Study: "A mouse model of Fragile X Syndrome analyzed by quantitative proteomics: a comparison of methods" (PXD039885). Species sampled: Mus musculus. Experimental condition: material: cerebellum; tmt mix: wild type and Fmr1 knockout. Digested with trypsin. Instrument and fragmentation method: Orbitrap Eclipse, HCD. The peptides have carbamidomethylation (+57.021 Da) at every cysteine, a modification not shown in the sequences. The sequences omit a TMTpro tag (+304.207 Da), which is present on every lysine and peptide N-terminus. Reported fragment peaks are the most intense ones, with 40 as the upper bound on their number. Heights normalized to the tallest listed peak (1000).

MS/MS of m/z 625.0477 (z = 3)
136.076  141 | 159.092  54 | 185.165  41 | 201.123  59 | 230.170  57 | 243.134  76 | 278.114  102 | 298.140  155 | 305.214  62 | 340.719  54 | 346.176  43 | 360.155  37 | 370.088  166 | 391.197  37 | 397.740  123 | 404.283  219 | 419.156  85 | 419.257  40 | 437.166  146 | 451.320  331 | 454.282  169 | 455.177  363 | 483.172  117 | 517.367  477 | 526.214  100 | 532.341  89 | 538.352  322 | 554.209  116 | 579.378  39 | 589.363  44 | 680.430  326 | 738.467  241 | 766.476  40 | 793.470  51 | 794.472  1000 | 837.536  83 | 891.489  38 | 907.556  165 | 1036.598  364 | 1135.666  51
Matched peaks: 451.320 -> y1 | 538.352 -> y2 | 738.467 -> y4 | 837.536 -> y5 | 404.283 -> b1 | 517.367 -> b2 | 680.430 -> b3 | 794.472 -> b4 | 907.556 -> b5 | 1036.598 -> b6 | 1135.666 -> b7 | 766.476 -> a4 | 201.123 -> internal LS | 243.134 -> internal LE | 278.114 -> internal YN | 391.197 -> internal LYN | 136.076 -> Imm-Y | 305.214 -> cleaved tag
Ranking:
1) VLYNLEVLSSK (prob. 99%)
Mods: only the fixed ones; Molecular formula: C74[13C]14H147N15[15N]4O24; Precursor mass error: -0.3 ppm; Intensity explained: 66%; Bonds covered: 9 of 10; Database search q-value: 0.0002; Organism: Mus musculus